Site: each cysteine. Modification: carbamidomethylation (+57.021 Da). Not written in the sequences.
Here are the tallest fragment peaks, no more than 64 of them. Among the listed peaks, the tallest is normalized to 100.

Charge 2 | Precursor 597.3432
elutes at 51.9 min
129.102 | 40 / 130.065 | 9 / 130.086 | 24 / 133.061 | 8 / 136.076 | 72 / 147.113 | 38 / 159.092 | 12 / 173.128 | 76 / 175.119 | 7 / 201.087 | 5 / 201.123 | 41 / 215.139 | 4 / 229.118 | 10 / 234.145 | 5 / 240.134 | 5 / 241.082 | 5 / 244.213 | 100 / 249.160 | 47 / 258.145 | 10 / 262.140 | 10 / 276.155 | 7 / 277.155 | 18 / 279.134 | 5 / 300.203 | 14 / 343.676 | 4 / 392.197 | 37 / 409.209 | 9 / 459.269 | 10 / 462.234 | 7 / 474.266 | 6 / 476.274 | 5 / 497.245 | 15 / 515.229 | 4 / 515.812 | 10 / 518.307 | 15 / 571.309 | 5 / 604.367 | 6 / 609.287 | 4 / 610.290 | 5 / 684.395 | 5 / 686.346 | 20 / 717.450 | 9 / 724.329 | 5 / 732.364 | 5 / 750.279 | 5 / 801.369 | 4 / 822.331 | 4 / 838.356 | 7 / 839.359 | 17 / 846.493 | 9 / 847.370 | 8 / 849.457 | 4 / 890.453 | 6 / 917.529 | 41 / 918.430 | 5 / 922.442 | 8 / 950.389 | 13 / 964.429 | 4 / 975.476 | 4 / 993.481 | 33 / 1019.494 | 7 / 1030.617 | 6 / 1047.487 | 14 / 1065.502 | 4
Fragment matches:
m/z 147.11: y(1)+ +K
m/z 234.15: y(2)+ +S
m/z 476.27: y(4)+ +EL
m/z 604.37: y(5)+ +K
m/z 717.45: y(6)+ +L
m/z 846.49: y(7)+ +E
m/z 917.53: y(8)+ +A
m/z 459.27: y(8)++
m/z 1030.62: y(9)+ +L
m/z 515.81: y(9)++
m/z 277.16: b(2)+ +YL
m/z 129.10: y(1)-H2O+
m/z 130.09: y(1)-NH3+
m/z 249.16: a(2)+
m/z 136.08: imm Y
Best match: YLAELKELSK
Confidence: very strong, 99%
Molecular formula: C55H92N12O17
Theoretical neutral mass: 1192.6703 Da
Intensity explained: 35%
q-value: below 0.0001
Precursor neutral mass: 1192.672 Da
Stretches of unproven order: E7-L8

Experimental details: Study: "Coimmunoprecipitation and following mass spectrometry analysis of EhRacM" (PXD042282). This sample is of Entamoeba histolytica HM-1:IMSS origin. Sample details: strain: HM-1:IMSS; material: trophozoites; genotype: empty vector (pEhEx-HA mock); treatment: DSP crosslinking; medium: BIS medium; extract: anti-HA co-immunoprecipitation eluate. Peptides were produced with trypsin as the protease. Measured on Orbitrap Fusion Lumos.